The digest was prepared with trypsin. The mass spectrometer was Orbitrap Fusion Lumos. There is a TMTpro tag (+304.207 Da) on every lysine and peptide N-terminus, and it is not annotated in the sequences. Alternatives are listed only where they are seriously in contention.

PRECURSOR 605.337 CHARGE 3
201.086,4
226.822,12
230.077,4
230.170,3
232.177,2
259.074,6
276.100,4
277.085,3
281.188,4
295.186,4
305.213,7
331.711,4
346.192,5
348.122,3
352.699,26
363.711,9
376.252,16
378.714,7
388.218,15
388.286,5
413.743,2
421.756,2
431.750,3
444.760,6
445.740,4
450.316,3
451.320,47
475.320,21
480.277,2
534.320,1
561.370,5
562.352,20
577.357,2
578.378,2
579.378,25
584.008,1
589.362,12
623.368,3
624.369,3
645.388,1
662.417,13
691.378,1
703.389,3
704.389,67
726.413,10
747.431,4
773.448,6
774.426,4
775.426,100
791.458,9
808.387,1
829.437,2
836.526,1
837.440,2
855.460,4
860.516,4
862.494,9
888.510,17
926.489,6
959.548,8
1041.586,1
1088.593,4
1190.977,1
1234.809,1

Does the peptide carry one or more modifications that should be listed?
Yes, namely oxidation on M9.

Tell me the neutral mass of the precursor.
(m/z − 1.00728) × 3 = 1812.989 Da.

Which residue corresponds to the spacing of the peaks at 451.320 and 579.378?
Subtraction gives 128.058, which matches the residue mass of glutamine (Q) (128.059).

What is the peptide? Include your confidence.
AVNDAIAEM[Oxidation]QK
Certainty: very high

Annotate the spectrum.
y1 at 451.320, y2 at 579.378, y3 at 726.413, y3(2+) at 363.711, y4 at 855.460, y5 at 926.489, b1 at 376.252, b2 at 475.320, b3 at 589.362, b4 at 704.389, b5 at 775.426, b6 at 888.510, b7 at 959.548, b8 at 1088.593, y2-17 at 562.352, y3-64 at 662.417, y3-64(2+) at 331.711, y4-64 at 791.458, y4-18 at 837.440, y5-64 at 862.494, a3 at 561.370, a5 at 747.431, a6 at 860.516, precursor-64(3+) at 584.008, int AE at 201.086, int ND at 230.077, int EM[Oxidation]-18 at 259.074, int M[Oxidation]Q at 276.100, int EM[Oxidation] at 277.085, int AEM[Oxidation] at 348.122, whole tag at 305.213